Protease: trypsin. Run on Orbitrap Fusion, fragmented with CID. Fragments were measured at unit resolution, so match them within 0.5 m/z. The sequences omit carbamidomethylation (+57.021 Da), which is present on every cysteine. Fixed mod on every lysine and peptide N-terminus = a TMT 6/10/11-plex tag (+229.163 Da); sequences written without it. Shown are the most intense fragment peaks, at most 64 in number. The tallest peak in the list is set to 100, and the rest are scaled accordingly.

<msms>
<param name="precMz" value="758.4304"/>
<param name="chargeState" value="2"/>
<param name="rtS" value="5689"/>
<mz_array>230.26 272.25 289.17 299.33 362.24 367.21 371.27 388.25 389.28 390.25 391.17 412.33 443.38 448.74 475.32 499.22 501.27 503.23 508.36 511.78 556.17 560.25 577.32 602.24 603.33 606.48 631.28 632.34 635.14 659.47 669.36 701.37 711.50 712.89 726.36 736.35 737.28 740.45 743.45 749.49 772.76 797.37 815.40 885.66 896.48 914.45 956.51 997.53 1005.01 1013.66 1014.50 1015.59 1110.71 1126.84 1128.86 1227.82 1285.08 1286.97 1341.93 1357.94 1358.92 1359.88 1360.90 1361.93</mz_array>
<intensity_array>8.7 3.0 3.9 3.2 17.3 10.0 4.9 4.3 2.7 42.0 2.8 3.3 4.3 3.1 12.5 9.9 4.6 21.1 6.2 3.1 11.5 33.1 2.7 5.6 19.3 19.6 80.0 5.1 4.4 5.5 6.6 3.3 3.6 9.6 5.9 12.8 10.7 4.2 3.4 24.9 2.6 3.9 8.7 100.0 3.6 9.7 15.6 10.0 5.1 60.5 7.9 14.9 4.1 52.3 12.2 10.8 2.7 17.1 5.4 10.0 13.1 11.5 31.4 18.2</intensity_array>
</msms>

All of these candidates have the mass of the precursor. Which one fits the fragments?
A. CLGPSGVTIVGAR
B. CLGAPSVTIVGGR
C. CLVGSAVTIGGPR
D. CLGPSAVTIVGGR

B: CLGAPSVTIVGGR.

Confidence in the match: 0.99
Fragment matches:
289.17  y(3)
388.25  y(4)
501.27  y(5)
602.24  y(6)
701.37  y(7)
885.66  y(9)
443.38  y(9)^2
956.51  y(10)
1013.66  y(11)
1126.84  y(12)
390.25  b(1)
503.23  b(2)
560.25  b(3)
631.28  b(4)
815.40  b(6)
914.45  b(7)
1015.59  b(8)
1128.86  b(9)
1227.82  b(10)
1341.93  b(12)
272.25  y(3)-17
371.27  y(4)-17
797.37  b(6)-18
896.48  b(7)-18
997.53  b(8)-18
1110.71  b(9)-18
362.24  a(1)
475.32  a(2)
603.33  a(4)
749.49  parent-18^2
391.17  b(1) iso1
632.34  b(4) iso1
1014.50  y(11) iso1